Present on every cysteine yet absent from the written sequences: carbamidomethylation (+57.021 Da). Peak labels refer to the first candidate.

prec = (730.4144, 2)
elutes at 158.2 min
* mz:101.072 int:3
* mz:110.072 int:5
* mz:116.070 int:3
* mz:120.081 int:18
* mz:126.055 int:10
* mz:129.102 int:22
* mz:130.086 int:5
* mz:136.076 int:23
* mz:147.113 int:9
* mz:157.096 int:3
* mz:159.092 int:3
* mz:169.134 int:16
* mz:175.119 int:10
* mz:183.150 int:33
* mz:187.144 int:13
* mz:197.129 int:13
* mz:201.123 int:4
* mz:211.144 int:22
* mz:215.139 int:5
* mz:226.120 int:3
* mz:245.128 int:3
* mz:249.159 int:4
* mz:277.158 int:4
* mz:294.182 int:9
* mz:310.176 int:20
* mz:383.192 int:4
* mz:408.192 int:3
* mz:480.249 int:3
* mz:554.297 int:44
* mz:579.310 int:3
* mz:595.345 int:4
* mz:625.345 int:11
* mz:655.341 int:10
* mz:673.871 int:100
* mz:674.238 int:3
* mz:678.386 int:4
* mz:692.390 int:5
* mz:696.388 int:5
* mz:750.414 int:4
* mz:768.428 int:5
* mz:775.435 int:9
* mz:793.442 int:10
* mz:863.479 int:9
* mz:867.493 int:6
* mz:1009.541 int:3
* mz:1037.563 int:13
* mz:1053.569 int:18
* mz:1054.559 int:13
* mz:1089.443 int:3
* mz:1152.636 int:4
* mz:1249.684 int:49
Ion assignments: 120.081 [immonium F]; 129.102 [y1-18]; 130.086 [y1-17]; 136.076 [immonium Y]; 147.113 [y1]; 157.096 [int(VG)]; 169.134 [int(PV-28)]; 183.150 [a2]; 187.144 [int(LT-28)]; 197.129 [int(PV)]; 211.144 [b2]; 215.139 [int(LT)]; 245.128 [int(PF)]; 294.182 [int(PPV)]; 310.176 [y2]; 383.192 [int(PVGE)]; 408.192 [int(PFY)]; 554.297 [y4]; 579.310 [int(PPVGEV)]; 595.345 [int(PVGEVL)]; 625.345 [y11^2+]; 655.341 [y5]; 673.871 [y12^2+]; 692.390 [b7]; 750.414 [y6-18]; 768.428 [y6]; 867.493 [y7]; 1053.569 [y9]; 1152.636 [y10]; 1249.684 [y11]
Best candidate: IPPVGEVLTPFYK, probability 0.99
Modified residues: none; Theoretical neutral mass: 1458.8123 Da; Mass error: +1.4 ppm; Bonds covered: 10 of 12

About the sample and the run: Protein digestion was performed with trypsin. Acquisition was done on Q Exactive.